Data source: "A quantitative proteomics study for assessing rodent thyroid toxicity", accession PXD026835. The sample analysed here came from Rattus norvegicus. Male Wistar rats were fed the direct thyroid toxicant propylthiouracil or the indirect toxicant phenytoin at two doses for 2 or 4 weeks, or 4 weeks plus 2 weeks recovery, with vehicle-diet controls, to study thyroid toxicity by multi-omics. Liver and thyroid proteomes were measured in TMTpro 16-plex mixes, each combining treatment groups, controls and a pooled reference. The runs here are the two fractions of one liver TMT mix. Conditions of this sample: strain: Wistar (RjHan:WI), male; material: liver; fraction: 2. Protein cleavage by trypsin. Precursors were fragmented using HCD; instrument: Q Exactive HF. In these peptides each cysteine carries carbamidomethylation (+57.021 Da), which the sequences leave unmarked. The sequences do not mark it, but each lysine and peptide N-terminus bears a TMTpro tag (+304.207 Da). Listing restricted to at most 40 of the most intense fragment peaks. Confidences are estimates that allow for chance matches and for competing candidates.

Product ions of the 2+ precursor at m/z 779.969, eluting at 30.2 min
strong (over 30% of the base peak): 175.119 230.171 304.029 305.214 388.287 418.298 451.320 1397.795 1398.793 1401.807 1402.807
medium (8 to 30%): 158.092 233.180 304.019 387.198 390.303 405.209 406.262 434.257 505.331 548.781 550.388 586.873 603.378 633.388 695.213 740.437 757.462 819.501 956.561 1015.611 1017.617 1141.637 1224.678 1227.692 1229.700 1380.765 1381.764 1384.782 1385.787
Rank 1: IGQHKPDR (prob. 98%)
Modified residues: only the fixed ones
Elemental formula: C56[13C]14H117N17[15N]4O18
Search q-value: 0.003
Species: Rattus norvegicus
Neutral mass: 1557.923 Da
Stretches of unproven order: G2-Q3, P6-D7
Interpreted peaks:
  158.09 y1-NH3
  175.12 y1
  305.21 tag ion
  387.20 y3
  390.30 a1
  418.30 b1
  586.87 b5++
  603.38 b3
  740.44 b4
  819.50 y4
  956.56 y5
  1141.64 y7